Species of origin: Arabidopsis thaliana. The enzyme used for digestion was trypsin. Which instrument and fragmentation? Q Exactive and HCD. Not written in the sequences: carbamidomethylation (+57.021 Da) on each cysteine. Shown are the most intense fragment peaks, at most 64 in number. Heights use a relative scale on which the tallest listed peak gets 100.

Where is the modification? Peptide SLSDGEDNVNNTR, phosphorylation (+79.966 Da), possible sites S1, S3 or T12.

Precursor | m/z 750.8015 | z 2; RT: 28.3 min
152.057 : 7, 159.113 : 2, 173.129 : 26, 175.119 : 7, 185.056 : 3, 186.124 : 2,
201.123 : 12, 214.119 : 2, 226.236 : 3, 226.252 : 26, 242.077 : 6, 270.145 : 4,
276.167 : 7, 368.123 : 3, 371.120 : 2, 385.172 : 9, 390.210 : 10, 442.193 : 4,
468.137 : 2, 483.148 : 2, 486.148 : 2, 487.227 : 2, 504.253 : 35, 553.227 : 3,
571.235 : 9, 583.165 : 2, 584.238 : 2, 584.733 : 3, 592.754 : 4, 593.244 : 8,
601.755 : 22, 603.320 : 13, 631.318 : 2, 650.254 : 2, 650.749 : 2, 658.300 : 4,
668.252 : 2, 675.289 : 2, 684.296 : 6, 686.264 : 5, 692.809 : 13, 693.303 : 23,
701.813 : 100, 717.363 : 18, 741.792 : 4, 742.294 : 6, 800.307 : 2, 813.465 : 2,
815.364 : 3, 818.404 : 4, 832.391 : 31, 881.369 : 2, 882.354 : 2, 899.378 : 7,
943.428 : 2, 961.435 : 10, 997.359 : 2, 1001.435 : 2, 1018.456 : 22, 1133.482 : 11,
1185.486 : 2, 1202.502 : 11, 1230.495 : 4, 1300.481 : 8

SLS[Phospho]DGEDNVNNTR, modified at S3. Looking at b2 at 201.123, y11^2+ at 650.749 and y11 at 1300.481, the match is with S3, not with S1. For y4 at 504.253, y7 at 832.391 and y9 at 1018.456, S3 gives a match and placement on T12 gives none.

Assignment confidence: 99%
Fragment matches:
175.119: y1
276.167: y2
390.210: y3
504.253: y4
603.320: y5
717.363: y6
832.391: y7
961.435: y8
1018.456: y9
1133.482: y10
1300.481: y11
650.749: y11^2+
201.123: b2
368.123: b3
483.148: b4
997.359: b9
487.227: y4-NH3
815.364: y7-NH3
943.428: y8-H2O
1001.435: y9-NH3
1202.502: y11-H3PO4
601.755: y11-H3PO4^2+
658.300: y12-H3PO4^2+
270.145: b3-H3PO4
385.172: b4-H3PO4
442.193: b5-H3PO4
571.235: b6-H3PO4
686.264: b7-H3PO4
800.307: b8-H3PO4
899.378: b9-H3PO4
173.129: a2
701.813: precursor-H3PO4^2+
741.792: precursor-H2O^2+
742.294: precursor-NH3^2+
186.124: int. NV-CO
214.119: int. NV